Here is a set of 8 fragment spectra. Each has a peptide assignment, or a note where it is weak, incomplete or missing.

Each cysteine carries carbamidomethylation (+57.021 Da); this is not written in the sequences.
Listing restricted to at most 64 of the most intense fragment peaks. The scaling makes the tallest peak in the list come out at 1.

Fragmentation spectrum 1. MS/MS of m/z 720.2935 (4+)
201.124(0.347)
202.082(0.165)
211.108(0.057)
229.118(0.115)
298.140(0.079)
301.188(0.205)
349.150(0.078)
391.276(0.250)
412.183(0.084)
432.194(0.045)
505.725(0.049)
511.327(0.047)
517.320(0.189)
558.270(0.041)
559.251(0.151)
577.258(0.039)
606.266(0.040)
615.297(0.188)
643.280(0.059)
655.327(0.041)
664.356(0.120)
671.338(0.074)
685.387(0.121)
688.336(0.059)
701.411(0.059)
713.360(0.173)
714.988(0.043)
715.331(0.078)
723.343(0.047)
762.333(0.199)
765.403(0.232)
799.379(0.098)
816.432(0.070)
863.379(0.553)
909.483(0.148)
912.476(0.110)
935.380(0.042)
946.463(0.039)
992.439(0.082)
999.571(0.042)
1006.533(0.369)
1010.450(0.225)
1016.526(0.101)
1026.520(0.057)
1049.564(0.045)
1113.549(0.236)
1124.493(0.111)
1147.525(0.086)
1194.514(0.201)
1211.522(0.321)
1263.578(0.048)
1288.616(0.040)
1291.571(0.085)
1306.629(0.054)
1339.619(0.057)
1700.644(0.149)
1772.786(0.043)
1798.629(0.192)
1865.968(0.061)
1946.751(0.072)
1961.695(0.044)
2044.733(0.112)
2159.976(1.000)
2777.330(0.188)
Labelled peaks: 301.188 y3 +PGK; 511.327 y5 +PL; 685.387 y7 +SS; 816.432 y8 +M; 1798.629 b15; 1961.695 b16 +Y; 1700.644 b15-H3PO4; 2044.733 b17-H2O
Proposed peptide: GRLDSSEM(ox)DHS(ph)ENEDYTMSSPLPGK - 25%; alternatively GRLDSS(ph)EM(ox)DHSENEDYTMSSPLPGK - 25%; alternatively GRLDS(ph)SEM(ox)DHSENEDYTMSSPLPGK - 20%; alternatively GRLDSSEM(ox)DHSENEDY(ph)TMSSPLPGK - 15%
Protein match: Sister chromatid cohesion protein PDS5 homolog B (PDS5B, Q9NTI5)

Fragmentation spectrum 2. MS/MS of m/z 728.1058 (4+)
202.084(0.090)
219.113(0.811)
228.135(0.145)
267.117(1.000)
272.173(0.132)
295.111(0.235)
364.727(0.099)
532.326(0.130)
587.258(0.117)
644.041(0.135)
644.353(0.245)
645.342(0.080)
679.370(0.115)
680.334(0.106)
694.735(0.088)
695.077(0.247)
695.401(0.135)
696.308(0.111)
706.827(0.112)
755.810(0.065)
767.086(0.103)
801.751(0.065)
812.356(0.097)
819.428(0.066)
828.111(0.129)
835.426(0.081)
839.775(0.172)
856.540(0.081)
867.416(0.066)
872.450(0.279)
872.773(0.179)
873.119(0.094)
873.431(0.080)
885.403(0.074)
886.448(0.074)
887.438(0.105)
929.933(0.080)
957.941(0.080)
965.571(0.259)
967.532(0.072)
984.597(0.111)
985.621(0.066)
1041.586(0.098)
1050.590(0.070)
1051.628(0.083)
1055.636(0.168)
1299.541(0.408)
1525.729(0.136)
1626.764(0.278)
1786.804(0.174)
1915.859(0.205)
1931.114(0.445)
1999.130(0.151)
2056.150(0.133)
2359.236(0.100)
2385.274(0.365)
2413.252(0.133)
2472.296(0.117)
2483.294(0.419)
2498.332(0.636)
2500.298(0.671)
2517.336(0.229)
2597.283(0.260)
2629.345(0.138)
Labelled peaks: 272.173 y2 +PR; 532.326 y4 +FL; 364.727 y6++ +PV; 856.540 y7 +K; 984.597 y8 +Q; 1055.636 y9 +A; 965.571 y16++; 644.041 y16+++; 872.450 y22+++; 295.111 b2 +YM; 1999.130 y17-H3PO4; 1050.590 y18-H3PO4++; 2517.336 y22-H3PO4; 2597.283 y22-H2O; 267.117 a2
Proposed peptide: YMNSDTTS(ph)PELREHLAQKPVFLPR - 75%; alternatively YMNSDTT(ph)SPELREHLAQKPVFLPR - 10%
Protein match: Paired amphipathic helix protein Sin3a (SIN3A, Q96ST3)

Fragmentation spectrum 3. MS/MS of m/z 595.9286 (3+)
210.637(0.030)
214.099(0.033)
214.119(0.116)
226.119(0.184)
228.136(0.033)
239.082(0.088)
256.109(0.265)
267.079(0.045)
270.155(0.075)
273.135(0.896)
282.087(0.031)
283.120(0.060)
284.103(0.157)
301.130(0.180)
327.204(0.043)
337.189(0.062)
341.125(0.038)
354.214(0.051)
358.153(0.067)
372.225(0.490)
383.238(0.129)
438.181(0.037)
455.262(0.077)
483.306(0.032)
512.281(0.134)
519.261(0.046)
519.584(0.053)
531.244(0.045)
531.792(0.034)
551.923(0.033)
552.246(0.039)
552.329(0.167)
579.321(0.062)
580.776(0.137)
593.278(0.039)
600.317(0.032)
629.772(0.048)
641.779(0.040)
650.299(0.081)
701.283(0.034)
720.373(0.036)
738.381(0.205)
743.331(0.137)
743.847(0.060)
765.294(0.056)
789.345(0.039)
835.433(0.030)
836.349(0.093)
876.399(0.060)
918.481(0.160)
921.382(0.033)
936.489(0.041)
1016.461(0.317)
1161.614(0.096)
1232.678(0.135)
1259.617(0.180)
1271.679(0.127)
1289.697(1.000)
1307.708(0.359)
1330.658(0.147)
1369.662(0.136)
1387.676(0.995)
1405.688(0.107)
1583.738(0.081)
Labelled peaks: 372.225 y3 +PQK; 836.349 y7; 629.772 y10++ +VRS(ph); 743.331 y13++ +GAV; 301.130 b2 +NW; 358.153 b3 +G; 354.214 y3-H2O; 455.262 y4-H3PO4; 228.136 y4-H3PO4++; 512.281 y5-H3PO4; 738.381 y7-H3PO4; 531.244 y9-H3PO4++; 580.776 y10-H3PO4++; 1259.617 y11-H3PO4; 1330.658 y12-H3PO4; 1387.676 y13-H3PO4; 283.120 b2-H2O; 284.103 b2-NH3; 341.125 b3-NH3; 273.135 a2; 226.119 int PQ; 327.204 int GAVV
Proposed peptide: NWGAVVRS(ph)PEGT(ph)PQK - 99%
Precursor error: -0.5 ppm | Explained intensity: 50% | Bonds covered: 5 of 14 | Protein match: Zinc finger C3HC-type protein 1 (ZC3HC1, Q86WB0)

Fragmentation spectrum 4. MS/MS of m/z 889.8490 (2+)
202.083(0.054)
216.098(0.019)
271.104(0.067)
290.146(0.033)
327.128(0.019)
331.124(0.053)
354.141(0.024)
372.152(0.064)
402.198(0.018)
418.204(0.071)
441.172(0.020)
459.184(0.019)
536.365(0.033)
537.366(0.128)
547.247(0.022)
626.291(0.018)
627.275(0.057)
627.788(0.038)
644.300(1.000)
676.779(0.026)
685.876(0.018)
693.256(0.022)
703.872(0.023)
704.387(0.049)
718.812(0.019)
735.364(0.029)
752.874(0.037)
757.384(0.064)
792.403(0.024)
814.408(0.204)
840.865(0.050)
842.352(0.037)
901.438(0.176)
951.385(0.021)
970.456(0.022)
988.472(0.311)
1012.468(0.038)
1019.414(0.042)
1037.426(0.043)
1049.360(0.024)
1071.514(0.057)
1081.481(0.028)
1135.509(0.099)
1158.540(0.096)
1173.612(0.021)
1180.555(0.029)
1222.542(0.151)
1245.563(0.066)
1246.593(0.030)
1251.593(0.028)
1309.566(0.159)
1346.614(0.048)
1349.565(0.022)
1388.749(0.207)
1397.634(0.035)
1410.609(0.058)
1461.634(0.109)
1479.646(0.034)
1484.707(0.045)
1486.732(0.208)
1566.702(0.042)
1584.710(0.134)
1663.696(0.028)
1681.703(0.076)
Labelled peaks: 290.146 y2 +DR; 418.204 y3 +Q; 547.247 y4 +E; 644.300 y5 +P; 757.384 y6 +L; 814.408 y7 +G; 901.438 y8 +S; 988.472 y9 +S; 1135.509 y10 +M(ox); 1222.542 y11 +S; 1309.566 y12 +S; 1410.609 y13 +T; 202.083 b2 +SN; 626.291 y5-H2O; 627.275 y5-NH3; 970.456 y9-H2O; 1071.514 y10-CH4SO; 1158.540 y11-CH4SO; 1245.563 y12-CH4SO; 1346.614 y13-CH4SO; 1479.646 y14-H3PO4; 271.104 b3-H3PO4; 372.152 b4-H3PO4; 459.184 b5-H3PO4; 693.256 b7-H3PO4; 1037.426 b11-H3PO4; 840.865 prec-H3PO4++
Proposed peptide: SNS(ph)TSSM(ox)SSGLPEQDR - 95%
Precursor error: +0.5 ppm | Explained intensity: 63% | Bonds covered: 13 of 15 | Protein match: Tyrosine-protein kinase ABL2 (ABL2, P42684)

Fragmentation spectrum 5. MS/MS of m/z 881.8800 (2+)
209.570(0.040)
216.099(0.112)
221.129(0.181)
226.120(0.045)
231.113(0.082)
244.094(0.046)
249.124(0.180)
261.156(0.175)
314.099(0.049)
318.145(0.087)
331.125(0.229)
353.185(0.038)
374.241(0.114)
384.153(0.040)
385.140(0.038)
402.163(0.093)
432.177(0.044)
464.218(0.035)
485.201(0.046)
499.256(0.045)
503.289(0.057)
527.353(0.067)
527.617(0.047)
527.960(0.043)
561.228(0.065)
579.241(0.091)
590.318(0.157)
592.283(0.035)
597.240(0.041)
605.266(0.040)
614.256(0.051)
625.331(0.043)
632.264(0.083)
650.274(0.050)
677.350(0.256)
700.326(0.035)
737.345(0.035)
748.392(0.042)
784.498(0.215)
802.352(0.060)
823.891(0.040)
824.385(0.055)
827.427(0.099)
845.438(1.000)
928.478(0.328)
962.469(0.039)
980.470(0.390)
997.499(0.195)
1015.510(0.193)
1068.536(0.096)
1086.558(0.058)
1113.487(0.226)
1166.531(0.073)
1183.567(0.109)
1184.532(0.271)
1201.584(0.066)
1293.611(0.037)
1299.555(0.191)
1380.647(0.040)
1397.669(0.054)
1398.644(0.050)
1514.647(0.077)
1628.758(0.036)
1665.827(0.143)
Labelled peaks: 261.156 y2 +NK; 374.241 y3 +L; 503.289 y4 +E; 590.318 y5 +S; 677.350 y6 +S; 748.392 y7 +A; 845.438 y8 +P; 1113.487 y10 +ST(ph); 1184.532 y11 +A; 1299.555 y12 +D; 1514.647 y14 +SQ; 249.124 b2 +FT; 464.218 b4 +SQ; 579.241 b5 +D; 650.274 b6 +A; 827.427 y8-H2O; 928.478 y9-H3PO4; 1015.510 y10-H3PO4; 1086.558 y11-H3PO4; 1201.584 y12-H3PO4; 231.113 b2-H2O; 318.145 b3-H2O; 561.228 b5-H2O; 632.264 b6-H2O; 221.129 a2; 216.099 int SQ; 244.094 int QD; 331.125 int SQD; 402.163 int SQDA; 432.177 int TSQD
Proposed peptide: FTSQDAST(ph)PASSELNK - 95%
Precursor error: -0.2 ppm | Explained intensity: 66% | Bonds covered: 11 of 15 | Protein match: Claspin (CLSPN, Q9HAW4)

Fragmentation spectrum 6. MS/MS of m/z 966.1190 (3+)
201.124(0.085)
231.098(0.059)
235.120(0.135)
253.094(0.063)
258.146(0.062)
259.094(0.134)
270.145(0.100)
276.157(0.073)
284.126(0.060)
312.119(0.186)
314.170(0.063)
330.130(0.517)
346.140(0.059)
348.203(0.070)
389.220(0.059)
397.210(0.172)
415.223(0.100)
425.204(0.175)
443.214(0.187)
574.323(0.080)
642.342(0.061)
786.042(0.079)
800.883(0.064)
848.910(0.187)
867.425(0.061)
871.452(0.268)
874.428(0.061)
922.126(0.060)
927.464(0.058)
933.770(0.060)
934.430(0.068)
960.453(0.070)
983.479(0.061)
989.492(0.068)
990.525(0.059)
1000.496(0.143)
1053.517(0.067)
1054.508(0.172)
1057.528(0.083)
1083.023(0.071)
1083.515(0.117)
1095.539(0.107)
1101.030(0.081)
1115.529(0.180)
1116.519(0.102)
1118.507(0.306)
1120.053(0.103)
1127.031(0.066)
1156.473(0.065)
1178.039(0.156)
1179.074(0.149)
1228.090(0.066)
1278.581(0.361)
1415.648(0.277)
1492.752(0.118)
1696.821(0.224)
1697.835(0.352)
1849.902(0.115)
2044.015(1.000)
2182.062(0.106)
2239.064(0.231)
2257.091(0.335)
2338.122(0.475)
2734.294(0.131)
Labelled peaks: 276.157 y2 +EK; 574.323 y5 +NLA; 871.452 y8 +PAE; 1000.496 y9 +E; 1115.529 y10 +D; 1278.581 y11 +Y; 1415.648 y12 +H; 1696.821 y15 +PAL; 848.910 y15++; 2044.015 y18 +PHL; 1178.039 y21++ +GSS(ph); 259.094 b2 +EE; 330.130 b3 +A; 443.214 b4 +L; 258.146 y2-H2O; 2257.091 y21-H3PO4; 312.119 b3-H2O; 425.204 b4-H2O; 800.883 b15-H2O++; 231.098 a2; 960.453 prec-NH3+++; 235.120 int PH; 314.170 int EAL; 348.203 int PHL; 1697.835 y15 isotope
Proposed peptide: EEALVGSS(ph)PHLPALHYDEPAENLAEK - 75%; alternatively EEALVGS(ph)SPHLPALHYDEPAENLAEK - 25%
Protein match: Zinc finger BED domain-containing protein 4 (ZBED4, O75132)

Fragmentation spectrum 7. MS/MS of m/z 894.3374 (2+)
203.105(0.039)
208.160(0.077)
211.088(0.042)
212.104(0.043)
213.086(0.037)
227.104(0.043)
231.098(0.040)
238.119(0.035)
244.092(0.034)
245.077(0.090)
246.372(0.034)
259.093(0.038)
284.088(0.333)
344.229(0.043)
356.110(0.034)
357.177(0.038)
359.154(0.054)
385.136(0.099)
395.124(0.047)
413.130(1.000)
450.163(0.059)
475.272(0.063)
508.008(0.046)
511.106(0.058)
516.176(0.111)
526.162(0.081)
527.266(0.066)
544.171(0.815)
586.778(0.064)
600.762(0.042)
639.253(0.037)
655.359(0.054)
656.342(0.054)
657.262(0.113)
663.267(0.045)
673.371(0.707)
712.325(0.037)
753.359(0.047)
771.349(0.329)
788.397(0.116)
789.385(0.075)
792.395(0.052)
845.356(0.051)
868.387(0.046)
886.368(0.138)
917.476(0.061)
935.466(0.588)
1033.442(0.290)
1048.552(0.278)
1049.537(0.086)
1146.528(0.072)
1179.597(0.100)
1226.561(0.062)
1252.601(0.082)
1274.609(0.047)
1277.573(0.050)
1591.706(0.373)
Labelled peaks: 771.349 y6; 886.368 y7 +D; 1033.442 y8 +F; 1146.528 y9 +I; 1277.573 y10 +M; 511.106 b4; 344.229 y3-H3PO4; 475.272 y4-H3PO4; 673.371 y6-H3PO4; 788.397 y7-H3PO4; 935.466 y8-H3PO4; 1048.552 y9-H3PO4; 1179.597 y10-H3PO4; 712.325 y12-H3PO4++; 284.088 b3-H3PO4; 413.130 b4-H3PO4; 544.171 b5-H3PO4; 657.262 b6-H3PO4; 845.356 prec-H3PO4++; 213.086 int DP; 245.077 int DE
Proposed peptide: (ac)-S(ph)GDEMIFDPTMS(ph)KK - 95%
Precursor error: +0.4 ppm | Explained intensity: 70% | Bonds covered: 5 of 13 | Protein match: Eukaryotic translation initiation factor 2 subunit 2 (EIF2S2, P20042)

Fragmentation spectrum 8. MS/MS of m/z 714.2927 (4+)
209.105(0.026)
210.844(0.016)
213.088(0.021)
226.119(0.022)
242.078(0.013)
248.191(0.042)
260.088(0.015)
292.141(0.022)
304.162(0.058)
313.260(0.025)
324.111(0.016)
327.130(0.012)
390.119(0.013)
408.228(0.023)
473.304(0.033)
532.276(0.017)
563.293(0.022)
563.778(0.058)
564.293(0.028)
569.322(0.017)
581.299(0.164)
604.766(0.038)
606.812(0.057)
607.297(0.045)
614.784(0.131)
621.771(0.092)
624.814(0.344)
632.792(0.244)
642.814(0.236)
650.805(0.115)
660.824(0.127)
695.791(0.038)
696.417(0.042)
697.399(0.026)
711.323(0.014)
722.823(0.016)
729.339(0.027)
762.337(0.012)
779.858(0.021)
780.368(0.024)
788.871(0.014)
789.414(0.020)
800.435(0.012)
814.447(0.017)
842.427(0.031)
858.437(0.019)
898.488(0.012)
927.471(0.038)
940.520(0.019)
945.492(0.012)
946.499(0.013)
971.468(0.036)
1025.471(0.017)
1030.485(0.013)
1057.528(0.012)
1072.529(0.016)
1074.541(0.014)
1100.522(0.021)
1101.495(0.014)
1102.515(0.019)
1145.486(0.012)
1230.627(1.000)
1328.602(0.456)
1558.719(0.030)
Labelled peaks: 569.322 y4; 729.339 b7; 842.427 b8 +L; 971.468 b9 +E; 1100.522 b10 +E; 711.323 b7-H2O
Proposed peptide: ARPMEGSLEEPQETS(ph)HSGS(ph)DKEHR - 10%; alternatively ARPMEGSLEEPQETS(ph)HS(ph)GSDKEHR - 10%; alternatively ARPMEGSLEEPQETSHS(ph)GS(ph)DKEHR - 10%; alternatively ARPMEGSLEEPQET(ph)SHS(ph)GSDKEHR - 10%

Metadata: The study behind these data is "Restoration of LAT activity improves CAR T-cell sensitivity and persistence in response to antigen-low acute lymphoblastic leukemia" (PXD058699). Taxon: Homo sapiens. Proteins were cut into peptides with trypsin. Spectrometer: Q Exactive HF-X. Note that fragments of known charge are reported as if singly charged.